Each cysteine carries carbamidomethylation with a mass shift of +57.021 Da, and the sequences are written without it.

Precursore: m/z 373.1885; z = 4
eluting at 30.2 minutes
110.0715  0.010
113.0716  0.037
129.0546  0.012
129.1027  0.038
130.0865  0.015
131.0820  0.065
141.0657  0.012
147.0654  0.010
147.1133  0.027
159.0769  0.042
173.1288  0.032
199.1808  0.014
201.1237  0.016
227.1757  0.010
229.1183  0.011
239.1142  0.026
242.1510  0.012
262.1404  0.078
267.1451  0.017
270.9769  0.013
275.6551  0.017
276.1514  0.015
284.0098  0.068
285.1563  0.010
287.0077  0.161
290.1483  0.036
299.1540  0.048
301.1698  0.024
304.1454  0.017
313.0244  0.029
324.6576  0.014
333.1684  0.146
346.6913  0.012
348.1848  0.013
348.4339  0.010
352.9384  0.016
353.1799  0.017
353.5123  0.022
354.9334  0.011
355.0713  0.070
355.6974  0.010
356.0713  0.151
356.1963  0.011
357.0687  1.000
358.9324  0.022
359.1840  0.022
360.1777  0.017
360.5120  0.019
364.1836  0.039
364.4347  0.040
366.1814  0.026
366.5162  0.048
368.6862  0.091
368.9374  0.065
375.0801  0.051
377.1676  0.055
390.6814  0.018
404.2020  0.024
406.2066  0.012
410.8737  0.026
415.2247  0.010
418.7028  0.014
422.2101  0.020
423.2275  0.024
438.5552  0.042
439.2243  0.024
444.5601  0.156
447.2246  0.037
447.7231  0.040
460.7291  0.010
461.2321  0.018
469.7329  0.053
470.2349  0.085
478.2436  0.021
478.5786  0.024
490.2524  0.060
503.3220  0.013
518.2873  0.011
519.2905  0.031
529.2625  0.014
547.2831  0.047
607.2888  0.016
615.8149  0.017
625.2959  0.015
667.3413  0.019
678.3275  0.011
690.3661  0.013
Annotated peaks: [(110.0715, "Imm-H"), (129.1027, "y1-H2O"), (130.0865, "y1-NH3"), (131.0820, "a2"), (141.0657, "b2-H2O"), (147.1133, "y1"), (159.0769, "b2"), (267.1451, "y4-NH3++"), (275.6551, "y4++"), (290.1483, "b6-H2O++"), (299.1540, "b6++"), (301.1698, "y5-CH4SO++"), (324.6576, "y5-NH3++"), (333.1684, "y5++"), (346.6913, "b7-H2O++"), (355.6974, "b7++"), (358.9324, "y12++++"), (359.1840, "y12++++ isotope"), (368.6862, "parent-H2O++++"), (368.9374, "parent-H2O++++ isotope"), (390.6814, "y6++"), (404.2020, "b8-H2O++"), (410.8737, "y10+++"), (415.2247, "y7-CH4SO++"), (422.2101, "y3"), (444.5601, "y11+++"), (447.2246, "y7++"), (447.7231, "y7++ isotope"), (478.2436, "y12+++"), (478.5786, "y12+++ isotope"), (547.2831, "y9++"), (615.8149, "y10++")]
Leading candidate: GTTHSLLDDKM[+15.9949]QK
Chance of being right: 0.99
Not ruled out: none close
PTMs: oxidation on M11
Chemical formula: C61H104N18O23S
Share of listed intensity explained: 31%
Taxon: Homo sapiens
Residues the ladder does not order: S5-L6, M11-Q12

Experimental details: The origin of the sample is Homo sapiens. The proteins had been digested by trypsin. The fragmentation method was HCD.